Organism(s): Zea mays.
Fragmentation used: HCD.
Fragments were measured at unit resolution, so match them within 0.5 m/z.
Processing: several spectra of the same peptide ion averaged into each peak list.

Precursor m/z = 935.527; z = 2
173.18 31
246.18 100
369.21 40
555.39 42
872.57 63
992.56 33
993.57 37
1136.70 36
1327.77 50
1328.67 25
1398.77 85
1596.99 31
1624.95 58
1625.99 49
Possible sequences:
  RALTLGMESPAAEALIVK - 0.90
Modified residues: none; Elemental formula: C82H144N22O25S; Bond coverage: 5 of 17; Order not fixed by the main ion series: R1-L5, G6-E8, S9-E13, V17-K18
Fragment ions:
246.18: y_2 +VK
555.39: b_5
872.57: b_8 +GME
1327.77: b_13
1398.77: b_14 +A
1624.95: b_16 +LI
1328.67: b_13 isotope
1625.99: b_16 isotope